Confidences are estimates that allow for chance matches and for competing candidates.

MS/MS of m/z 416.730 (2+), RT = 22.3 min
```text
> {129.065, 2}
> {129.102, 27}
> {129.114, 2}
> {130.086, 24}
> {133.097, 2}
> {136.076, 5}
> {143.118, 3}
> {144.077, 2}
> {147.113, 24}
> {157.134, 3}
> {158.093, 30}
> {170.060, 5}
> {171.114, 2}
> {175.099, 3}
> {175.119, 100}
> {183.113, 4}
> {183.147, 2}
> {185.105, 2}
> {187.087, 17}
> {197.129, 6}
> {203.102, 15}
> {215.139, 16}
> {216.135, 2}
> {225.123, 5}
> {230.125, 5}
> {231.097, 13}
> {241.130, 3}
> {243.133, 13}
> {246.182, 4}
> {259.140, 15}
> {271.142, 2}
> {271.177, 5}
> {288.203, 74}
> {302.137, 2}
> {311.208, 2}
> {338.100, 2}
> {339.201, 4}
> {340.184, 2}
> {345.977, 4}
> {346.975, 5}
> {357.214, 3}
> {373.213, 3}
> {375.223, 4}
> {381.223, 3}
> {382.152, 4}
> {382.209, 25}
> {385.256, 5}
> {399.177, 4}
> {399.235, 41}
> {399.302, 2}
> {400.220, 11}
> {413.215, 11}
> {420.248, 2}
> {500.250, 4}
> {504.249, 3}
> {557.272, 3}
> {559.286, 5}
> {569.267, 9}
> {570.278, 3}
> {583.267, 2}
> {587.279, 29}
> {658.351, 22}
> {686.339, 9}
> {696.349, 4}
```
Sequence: [Formyl]-RLDSSVK
Probability correct: 0.70
Alternatives: other, 0.30
Neutral mass: 831.445 Da
Ions assigned: y1-H2O+ (129.102), imm. R (129.114), y1-NH3+ (130.086), y1+ (147.113), b1+ (185.105), y2+ (246.182), b3+ (413.215), y4+ (420.248), b4+ (500.250), a5+ (559.286), b5-H2O+ (569.267), b5+ (587.279), a6+ (658.351), b6+ (686.339)

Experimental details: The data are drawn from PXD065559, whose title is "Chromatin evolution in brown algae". Sample conditions: organism: Undaria pinnatifida; medium: Provasoli enriched seawater; extract: acid-extracted histones, in-gel trypsin digest; method: Orbitrap Astral, data-dependent acquisition. Enzymatic digestion was performed using trypsin. MS2 fragmentation method: HCD.